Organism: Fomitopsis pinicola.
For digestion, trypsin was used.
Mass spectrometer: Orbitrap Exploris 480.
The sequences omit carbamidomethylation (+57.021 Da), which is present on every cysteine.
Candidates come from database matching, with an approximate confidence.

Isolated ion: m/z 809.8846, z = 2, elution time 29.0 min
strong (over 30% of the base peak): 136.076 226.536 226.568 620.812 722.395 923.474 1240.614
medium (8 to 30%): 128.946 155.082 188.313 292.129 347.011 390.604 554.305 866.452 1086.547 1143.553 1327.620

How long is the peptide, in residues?
17 residues in total.

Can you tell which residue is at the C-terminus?
Arginine, symbol R.

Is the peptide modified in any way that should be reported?
No, nothing to report.

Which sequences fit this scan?
GAYSPGYGGSPAPGPQR
Match probability: 0.99

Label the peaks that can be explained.
imm Y at 136.076, int PG at 155.082, b3 at 292.129, y5 at 554.305, y13²⁺ at 620.812, y7 at 722.395, y9 at 866.452, y10 at 923.474, y11 at 1086.547, y12 at 1143.553, y13 at 1240.614, y14 at 1327.620